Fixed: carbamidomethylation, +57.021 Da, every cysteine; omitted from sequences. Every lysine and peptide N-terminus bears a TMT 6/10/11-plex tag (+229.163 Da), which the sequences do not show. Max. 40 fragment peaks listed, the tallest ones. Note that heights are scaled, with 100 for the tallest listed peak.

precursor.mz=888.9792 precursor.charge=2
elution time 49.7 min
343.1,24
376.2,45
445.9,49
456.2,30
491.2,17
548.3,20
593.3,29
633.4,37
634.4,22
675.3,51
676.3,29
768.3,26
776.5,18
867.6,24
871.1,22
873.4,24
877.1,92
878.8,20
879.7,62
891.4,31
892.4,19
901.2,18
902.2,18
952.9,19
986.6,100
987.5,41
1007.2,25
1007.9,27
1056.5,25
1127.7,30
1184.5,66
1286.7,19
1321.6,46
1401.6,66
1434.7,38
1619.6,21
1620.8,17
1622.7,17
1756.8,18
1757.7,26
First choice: IIHGAGYSEEDK
How sure: very strong, 99%
Elemental formula: C73[13C]8H127N17[15N]2O25; Monoisotopic mass: 1775.9460 Da; Precursor mass error: -1.2 ppm; Intensity explained: 37%; Bonds covered: 7 of 11; Source protein: Guanine nucleotide-binding protein subunit alpha-11 (GNA11, P29992)
Matched peaks: {"376.2": "y1+", "491.2": "y2+", "1056.5": "y7+", "1127.7": "y8+", "1184.5": "y9+", "1321.6": "y10+", "1434.7": "y11+", "343.1": "b1+", "456.2": "b2+", "593.3": "b3+", "1286.7": "b10+", "1401.6": "b11+", "879.7": "precursor-H2O++"}

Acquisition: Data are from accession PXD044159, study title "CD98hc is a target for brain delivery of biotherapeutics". Derived from Homo sapiens. The study engineers an Fc-based transport vehicle binding CD98hc (SLC3A2) to carry antibodies across the blood-brain barrier, and characterises its kinetics and biodistribution in knock-in mice and cynomolgus monkeys. These runs are TMT-multiplexed proteomics of isolated brain vessels (capillaries), likely used to profile membrane transporter targets such as CD98hc at the blood-brain barrier. The runs are two TMT sets, each split into 8 high-pH fractions. Enzyme used for proteolysis: trypsin. Instrument: Orbitrap Fusion; fragmentation: CID. Fragment masses are of low resolution, good to about 0.5 m/z.